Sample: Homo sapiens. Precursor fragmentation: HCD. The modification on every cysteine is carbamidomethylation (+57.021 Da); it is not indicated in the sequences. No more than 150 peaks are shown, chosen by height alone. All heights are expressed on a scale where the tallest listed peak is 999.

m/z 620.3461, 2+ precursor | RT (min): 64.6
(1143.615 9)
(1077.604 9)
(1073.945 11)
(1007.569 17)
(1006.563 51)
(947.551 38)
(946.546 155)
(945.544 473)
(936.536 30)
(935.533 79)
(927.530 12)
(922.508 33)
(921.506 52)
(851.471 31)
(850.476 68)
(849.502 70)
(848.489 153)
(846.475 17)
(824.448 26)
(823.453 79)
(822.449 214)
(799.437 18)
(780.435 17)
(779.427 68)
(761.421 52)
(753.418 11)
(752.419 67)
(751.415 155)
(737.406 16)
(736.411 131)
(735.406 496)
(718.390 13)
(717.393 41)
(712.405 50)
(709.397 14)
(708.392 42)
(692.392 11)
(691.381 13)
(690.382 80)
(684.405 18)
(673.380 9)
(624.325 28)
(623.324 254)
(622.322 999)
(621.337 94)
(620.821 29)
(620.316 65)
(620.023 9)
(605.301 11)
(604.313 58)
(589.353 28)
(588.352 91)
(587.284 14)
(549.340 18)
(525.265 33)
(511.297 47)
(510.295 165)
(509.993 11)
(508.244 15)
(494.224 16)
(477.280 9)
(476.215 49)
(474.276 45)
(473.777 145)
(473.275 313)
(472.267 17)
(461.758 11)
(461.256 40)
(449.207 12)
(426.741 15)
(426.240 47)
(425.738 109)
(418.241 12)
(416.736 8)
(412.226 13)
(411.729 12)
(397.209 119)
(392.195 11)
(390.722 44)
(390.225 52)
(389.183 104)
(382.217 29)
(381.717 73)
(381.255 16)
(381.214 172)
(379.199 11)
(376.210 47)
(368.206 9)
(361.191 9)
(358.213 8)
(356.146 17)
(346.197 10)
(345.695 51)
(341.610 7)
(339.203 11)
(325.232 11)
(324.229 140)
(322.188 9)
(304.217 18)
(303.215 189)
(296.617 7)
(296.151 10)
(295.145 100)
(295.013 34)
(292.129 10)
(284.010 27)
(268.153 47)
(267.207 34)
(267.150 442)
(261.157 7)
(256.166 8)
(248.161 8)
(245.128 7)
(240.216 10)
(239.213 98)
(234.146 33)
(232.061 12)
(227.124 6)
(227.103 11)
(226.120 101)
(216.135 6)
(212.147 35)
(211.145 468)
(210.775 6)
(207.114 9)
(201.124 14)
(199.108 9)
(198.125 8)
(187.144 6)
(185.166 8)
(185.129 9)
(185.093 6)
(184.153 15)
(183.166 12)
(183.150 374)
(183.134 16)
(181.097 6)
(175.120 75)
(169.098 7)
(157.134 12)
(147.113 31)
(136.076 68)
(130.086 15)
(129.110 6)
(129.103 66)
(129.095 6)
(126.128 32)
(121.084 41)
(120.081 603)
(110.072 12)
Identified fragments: 120.081 Imm-F, 121.084 Imm-F iso1, 129.103 y1-H2O, 130.086 y1-NH3, 136.076 Imm-Y, 147.113 y1, 183.150 int PL-CO, 184.153 int PL-CO iso1, 198.125 int PQ-CO, 211.145 int PL, 212.147 int PL iso1, 216.135 y2-H2O, 226.120 int PQ, 227.124 int PQ iso1, 234.146 y2, 245.128 int FP, 267.150 a2, 268.153 a2 iso1, 292.129 int QY, 295.145 b2, 296.151 b2 iso1, 324.229 int PLL, 325.232 int PLL iso1, 339.203 int LPQ, 358.213 int FPL, 368.206 y6++, 379.199 y3-H2O, 389.183 int PQY, 392.195 b3, 397.209 y3, 473.275 y8++, 473.777 y8++ iso1, 474.276 y8++ iso2, 476.215 int PQYS, 508.244 y4-NH3, 525.265 y4, 549.340 int PLLPQ, 604.313 y5-H2O, 622.322 y5, 623.324 y5 iso1, 624.325 y5 iso2, 712.405 int PLLPQY, 717.393 y6-H2O, 718.390 y6-H2O iso1, 735.406 y6, 736.411 y6 iso1, 848.489 y7, 927.530 y8-H2O, 945.544 y8, 946.546 y8 iso1, 947.551 y8 iso2
Potential peptides:
1. FFPLLPQYSK: high, 99%
Formula: C63H90N12O14
Theoretical neutral mass: 1238.6699 Da
Precursor error: +6.2 ppm
Bond coverage: 8 of 9
Protein match: Transforming growth factor beta activator LRRC33 (NRROS, Q86YC3)
Protein positions: 264-273
Precursor neutral mass: 1238.678 Da
Order not shown by the fragments: none